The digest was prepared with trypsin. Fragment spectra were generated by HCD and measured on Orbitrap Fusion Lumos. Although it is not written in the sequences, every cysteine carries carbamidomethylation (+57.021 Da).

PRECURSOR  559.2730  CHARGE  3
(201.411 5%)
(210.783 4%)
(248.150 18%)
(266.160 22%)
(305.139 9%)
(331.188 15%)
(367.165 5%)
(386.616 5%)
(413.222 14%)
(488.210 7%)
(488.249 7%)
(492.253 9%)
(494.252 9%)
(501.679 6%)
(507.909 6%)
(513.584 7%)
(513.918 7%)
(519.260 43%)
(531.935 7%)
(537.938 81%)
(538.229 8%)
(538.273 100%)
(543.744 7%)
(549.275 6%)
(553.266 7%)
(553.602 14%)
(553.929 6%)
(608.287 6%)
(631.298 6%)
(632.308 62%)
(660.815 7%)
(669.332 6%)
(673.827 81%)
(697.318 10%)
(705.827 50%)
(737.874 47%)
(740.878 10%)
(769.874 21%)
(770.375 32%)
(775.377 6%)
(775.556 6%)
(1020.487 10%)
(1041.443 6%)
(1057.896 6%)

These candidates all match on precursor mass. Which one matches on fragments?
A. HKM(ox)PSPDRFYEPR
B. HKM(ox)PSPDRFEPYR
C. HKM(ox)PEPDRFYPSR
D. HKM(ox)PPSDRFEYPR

HKM(ox)PEPDRFYPSR, listed as C. Looking at matched b and y ions, we get 4 for A, 4 for B, 7 for C and 4 for D.

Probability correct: 0.99
What each peak is:
b2-H2O: 248.150
b2: 266.160
y6++: 413.222
y12+++: 513.584
y12+++ 13C: 513.918
y8++: 519.260
precursor-CH4SO+++: 537.938
precursor-CH4SO+++ 13C: 538.273
precursor-H2O+++: 553.266
y10++: 632.308
y5: 669.332
y11-CH4SO++: 673.827
y11-NH3++: 697.318
y11++: 705.827
y12-CH4SO++: 737.874
y12++: 769.874
y12++ 13C: 770.375
y8-NH3: 1020.487